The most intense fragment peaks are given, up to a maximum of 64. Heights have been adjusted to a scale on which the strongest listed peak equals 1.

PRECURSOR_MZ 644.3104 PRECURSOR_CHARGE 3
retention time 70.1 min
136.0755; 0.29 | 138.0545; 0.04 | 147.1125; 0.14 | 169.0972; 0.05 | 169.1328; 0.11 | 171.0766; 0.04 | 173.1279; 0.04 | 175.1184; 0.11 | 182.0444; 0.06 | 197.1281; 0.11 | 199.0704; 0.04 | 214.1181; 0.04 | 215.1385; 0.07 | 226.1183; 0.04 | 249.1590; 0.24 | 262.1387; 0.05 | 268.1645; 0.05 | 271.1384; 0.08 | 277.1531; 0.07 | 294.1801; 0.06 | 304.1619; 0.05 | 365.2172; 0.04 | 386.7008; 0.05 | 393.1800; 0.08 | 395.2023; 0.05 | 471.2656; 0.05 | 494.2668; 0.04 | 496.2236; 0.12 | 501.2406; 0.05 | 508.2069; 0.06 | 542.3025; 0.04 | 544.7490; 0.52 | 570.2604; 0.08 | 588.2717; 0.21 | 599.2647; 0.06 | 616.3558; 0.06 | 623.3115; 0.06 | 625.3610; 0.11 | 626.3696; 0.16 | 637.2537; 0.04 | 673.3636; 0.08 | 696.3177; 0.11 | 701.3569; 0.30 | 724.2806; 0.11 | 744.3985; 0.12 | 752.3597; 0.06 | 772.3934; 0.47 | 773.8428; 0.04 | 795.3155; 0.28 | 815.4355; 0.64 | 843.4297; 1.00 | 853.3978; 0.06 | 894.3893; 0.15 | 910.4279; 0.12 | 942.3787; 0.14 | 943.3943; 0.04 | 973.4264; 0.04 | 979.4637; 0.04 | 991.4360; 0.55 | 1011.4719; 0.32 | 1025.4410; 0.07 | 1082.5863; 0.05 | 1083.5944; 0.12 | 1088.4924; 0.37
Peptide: RQSESIAAPPVASEDMDK 99%
PTMs: none
Formula: C79H131N23O31S
Error: -0.4 ppm
Matched intensity: 67%
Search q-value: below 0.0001
Taxon: Mus musculus
Observed mass: 1929.909 Da
Fragment ions:
mz,ion
843.4297,b8+
815.4355,a8+
991.4360,y9+
544.7490,y10++
772.3934,b7+
1088.4924,y10+
701.3569,b6+
795.3155,y7+
588.2717,b5+
894.3893,y8+
147.1125,y1+
744.3985,a7+
496.2236,y9++
724.2806,y6+
197.1281,PV internal
169.1328,PV-CO internal
570.2604,b5-H2O+
393.1800,y3+
673.3636,a6+
294.1801,PPV internal
508.2069,y4+
599.2647,PVASED internal
386.7008,b7++
501.2406,b4+
262.1387,y2+
169.0972,AP internal
268.1645,PVA internal
973.4264,y9-H2O+
637.2537,y5+
365.2172,APPV internal

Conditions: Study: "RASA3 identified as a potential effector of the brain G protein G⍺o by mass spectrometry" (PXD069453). Organism: Mus musculus. Sample details: material: whole brain lysate immunoprecipitate; treatment: anti-Gαo IP, GDP; dose: 100 µM nucleotide; extract: gel plug in-gel tryptic digest. Peptides were generated by digestion with trypsin. MS2 spectra: HCD, acquired on Q Exactive Plus.